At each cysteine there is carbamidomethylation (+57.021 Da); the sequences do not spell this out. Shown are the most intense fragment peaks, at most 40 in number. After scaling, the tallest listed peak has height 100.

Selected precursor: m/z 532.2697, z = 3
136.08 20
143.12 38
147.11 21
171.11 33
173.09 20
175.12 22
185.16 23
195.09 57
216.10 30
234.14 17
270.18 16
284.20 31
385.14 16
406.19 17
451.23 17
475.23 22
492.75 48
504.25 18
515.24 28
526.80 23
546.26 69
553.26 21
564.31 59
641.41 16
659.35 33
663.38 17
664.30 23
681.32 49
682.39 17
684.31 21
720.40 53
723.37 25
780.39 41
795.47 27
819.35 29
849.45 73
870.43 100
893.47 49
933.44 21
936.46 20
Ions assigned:
- y1, 175.12
- y4, 475.23
- y5, 546.26
- y6, 659.35
- b8, 936.46
Assignment: LKNNGDFFIANEGR (90%)
Modifications: none | Intensity explained: 13% | Bonds covered: 4 of 13 | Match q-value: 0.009 | Protein: Microspherule protein 1 (MCRS1, Q96EZ8) | Location: 396-409 | Organism: Homo sapiens | Neutral mass: 1593.787 Da
Further peaks fit a co-eluting peptide: TNEGVIEFR (2+), giving b2 216.10, y3 451.23, y4 564.31, y5 663.38, y6 720.40, y7 849.45

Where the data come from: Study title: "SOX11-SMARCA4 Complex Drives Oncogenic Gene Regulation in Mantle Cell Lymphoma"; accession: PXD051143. The sample originates from Homo sapiens. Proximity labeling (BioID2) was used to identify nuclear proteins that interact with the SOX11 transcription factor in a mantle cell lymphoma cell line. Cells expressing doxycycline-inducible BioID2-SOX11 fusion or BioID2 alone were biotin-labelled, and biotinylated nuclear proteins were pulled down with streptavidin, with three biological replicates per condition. Sample details: strain: JVM2; material: nuclear protein extract; genotype: BioID2 only (control); treatment: doxycycline 0.1 ug/mL and biotin 50 uM; time: 24 h; extract: streptavidin pull-down of biotinylated proteins. Digestion protease: trypsin. Acquisition: HCD on Orbitrap Fusion Lumos.